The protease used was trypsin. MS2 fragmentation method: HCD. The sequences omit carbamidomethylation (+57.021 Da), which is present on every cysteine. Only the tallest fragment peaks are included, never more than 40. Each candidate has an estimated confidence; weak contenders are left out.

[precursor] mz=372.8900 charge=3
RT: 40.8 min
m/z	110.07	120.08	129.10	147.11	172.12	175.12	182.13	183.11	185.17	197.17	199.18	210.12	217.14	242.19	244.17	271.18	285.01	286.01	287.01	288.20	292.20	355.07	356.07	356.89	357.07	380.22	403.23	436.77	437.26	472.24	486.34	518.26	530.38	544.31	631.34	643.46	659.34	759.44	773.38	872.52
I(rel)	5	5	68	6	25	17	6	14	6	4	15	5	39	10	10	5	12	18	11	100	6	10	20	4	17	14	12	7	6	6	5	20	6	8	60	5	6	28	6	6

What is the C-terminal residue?
Arginine, written R.

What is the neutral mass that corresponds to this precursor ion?
In daltons, 1115.648, from (m/z − 1.00728) × 3.

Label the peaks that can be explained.
- y(1), 175.12
- y(2), 288.20
- y(3), 403.23
- y(4), 518.26
- y(5), 631.34
- y(6), 759.44
- y(6)++, 380.22
- y(7), 872.52
- y(7)++, 436.77
- y(2)-NH3, 271.18
- a(2), 217.14
- int(LK), 242.19
- int(KIDD), 472.24

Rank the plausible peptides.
{"MILKIDDIR": "almost certain, 99%"}

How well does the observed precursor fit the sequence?
Taking 372.8864 as the calculated m/z, the error equals +9.7 ppm.